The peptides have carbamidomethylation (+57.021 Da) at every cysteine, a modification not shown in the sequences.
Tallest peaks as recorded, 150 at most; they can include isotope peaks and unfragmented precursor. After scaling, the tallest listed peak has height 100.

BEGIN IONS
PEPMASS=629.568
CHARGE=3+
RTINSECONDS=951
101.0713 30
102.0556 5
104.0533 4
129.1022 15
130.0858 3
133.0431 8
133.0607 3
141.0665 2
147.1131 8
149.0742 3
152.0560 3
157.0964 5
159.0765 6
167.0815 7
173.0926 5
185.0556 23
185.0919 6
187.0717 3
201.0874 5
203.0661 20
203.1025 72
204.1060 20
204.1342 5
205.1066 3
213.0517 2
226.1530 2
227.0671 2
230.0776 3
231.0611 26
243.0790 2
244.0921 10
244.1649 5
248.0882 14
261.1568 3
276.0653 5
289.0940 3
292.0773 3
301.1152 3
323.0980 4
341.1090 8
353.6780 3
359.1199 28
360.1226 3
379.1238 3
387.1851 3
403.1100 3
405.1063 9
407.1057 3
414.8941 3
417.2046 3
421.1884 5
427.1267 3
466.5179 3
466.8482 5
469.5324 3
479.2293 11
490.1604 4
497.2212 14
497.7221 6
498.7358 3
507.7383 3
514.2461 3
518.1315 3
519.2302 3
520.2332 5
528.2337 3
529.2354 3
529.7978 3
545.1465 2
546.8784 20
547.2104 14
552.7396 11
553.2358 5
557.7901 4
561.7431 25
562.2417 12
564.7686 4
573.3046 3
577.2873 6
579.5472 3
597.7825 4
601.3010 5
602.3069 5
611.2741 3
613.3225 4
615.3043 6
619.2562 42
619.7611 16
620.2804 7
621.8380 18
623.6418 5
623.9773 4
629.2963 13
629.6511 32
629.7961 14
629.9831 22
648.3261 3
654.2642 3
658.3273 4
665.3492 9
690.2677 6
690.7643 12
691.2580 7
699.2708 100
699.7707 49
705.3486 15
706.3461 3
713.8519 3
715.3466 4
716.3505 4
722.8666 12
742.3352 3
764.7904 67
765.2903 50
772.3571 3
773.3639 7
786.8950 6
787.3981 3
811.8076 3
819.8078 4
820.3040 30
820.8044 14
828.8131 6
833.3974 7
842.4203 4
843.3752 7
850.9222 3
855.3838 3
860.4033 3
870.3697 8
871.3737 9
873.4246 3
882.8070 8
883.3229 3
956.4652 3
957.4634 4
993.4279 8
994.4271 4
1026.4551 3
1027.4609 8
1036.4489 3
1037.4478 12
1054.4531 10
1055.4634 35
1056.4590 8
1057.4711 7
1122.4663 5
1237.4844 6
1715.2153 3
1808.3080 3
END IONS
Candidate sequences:
- DDQMCDECQGARCGGK, probability 99%
Formula: C68H111N25O30S4 | Calculated mass: 1885.6812 Da | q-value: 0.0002 | Neutral mass: 1885.682 Da | Termini: one end was not made by the enzyme | Residues the ladder does not order: none
Matched peaks:
ion	m/z
immonium Q	101.07
immonium E	102.06
immonium M	104.05
y1-18	129.10
y1-17	130.09
immonium C(cam)	133.04
y1	147.11
a2	203.07
y2	204.13
b2-18	213.05
b2	231.06
internal-DQ	244.09
y3	261.16
internal-CD	276.07
internal-CQ	289.09
internal-MC	292.08
b3-18	341.11
b3	359.12
b3 isotope	360.12
internal-CDE	405.11
internal-MCD	407.11
y8^2	417.20
y4	421.19
b4	490.16
y9^2	497.22
y9^2 isotope	497.72
y10-18^2	552.74
y10^2	561.74
y10^2 isotope	562.24
y5	577.29
y11^2	619.26
y11^2 isotope	619.76
y6	648.33
y12-18^2	690.27
y12-17^2	690.76
y12^2	699.27
y12^2 isotope	699.77
y7	705.35
y7 isotope	706.35
y13^2	764.79
y13^2 isotope	765.29
y14-18^2	819.81
y14-17^2	820.30
y14-17^2 isotope	820.80
y14^2	828.81
y8	833.40
y9	993.43
y9 isotope	994.43
y10	1122.47

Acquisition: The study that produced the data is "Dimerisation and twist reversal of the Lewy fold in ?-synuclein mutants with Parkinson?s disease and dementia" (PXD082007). organism=Homo sapiens. The sample: material: brain; extract: sarkosyl-insoluble fraction; method: label-free LC-MS/MS, Q Exactive Plus. Proteolysis: trypsin. Ions fragmented via HCD.